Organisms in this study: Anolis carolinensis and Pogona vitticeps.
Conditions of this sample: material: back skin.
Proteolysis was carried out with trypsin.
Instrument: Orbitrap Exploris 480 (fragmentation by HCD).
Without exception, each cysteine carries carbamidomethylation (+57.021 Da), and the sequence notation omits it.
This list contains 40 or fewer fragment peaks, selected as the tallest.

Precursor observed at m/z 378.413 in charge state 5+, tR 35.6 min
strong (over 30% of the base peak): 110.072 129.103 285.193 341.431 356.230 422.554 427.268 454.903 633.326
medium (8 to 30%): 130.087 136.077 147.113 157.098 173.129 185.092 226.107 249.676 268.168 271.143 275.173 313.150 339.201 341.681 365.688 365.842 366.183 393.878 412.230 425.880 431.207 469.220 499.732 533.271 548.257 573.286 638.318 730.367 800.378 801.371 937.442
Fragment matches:
m/z 147.11: y(1) +K
m/z 275.17: y(3) +GA
m/z 412.23: y(4) +H
m/z 800.38: y(7) +CLD
m/z 937.44: y(8) +H
m/z 469.22: y(8)^2
m/z 313.15: y(8)^3
m/z 533.27: y(9)^2 +K
m/z 633.33: y(11)^2 +SI
m/z 422.55: y(11)^3
m/z 454.90: y(12)^3 +P
m/z 157.10: b(1) +(carb)-I
m/z 285.19: b(2) +K
m/z 356.23: b(3) +A
m/z 427.27: b(4) +A
m/z 130.09: y(1)-NH3
m/z 268.17: b(2)-NH3
m/z 339.20: b(3)-NH3
m/z 129.10: a(1)
m/z 185.09: int(PS)
m/z 110.07: immonium H
Suggested sequence: (carb)-IKAAVPSIKHCLDHGAK
Est. probability: 0.65
Alternative assignments: IK(carb)AAVPSIKHCLDHGAK (confidence 0.20)
The peaks do not settle the modification site.
Species: Pogona vitticeps | Observed mass: 1887.029 Da